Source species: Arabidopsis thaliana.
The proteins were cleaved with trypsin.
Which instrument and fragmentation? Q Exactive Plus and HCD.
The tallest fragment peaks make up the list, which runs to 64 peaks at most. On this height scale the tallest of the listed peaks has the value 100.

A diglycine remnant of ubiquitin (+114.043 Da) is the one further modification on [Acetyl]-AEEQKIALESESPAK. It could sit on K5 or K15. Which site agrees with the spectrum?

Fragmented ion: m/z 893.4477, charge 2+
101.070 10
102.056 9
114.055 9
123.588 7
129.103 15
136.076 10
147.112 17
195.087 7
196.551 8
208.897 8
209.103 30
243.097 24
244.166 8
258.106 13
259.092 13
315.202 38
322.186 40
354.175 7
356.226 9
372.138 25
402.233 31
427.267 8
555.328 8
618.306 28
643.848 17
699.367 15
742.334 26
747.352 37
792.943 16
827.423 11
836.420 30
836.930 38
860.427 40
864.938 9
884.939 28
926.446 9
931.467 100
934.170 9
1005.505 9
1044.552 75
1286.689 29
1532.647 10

K5 is the modified position, so the peptide reads [Acetyl]-AEEQK[GG]IALESESPAK. The observation of y8 at 860.427, y9 at 931.467 and y10 at 1044.552 is consistent with K5 and inconsistent with K15.

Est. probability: 0.99
Fragment matches:
y1 147.112
y3 315.202
y4 402.233
y6 618.306
y7 747.352
y8 860.427
y9 931.467
y10 1044.552
y11 1286.689
y11++ 643.848
b1 114.055
b2 243.097
b3 372.138
b5 742.334
b7 926.446
y1-H2O 129.103
y12-NH3++ 699.367
precursor-NH3++ 884.939
internal-EQ 258.106
internal-EE 259.092
internal-K[GG]I 356.226
internal-K[GG]IA 427.267
Q immonium 101.070
E immonium 102.056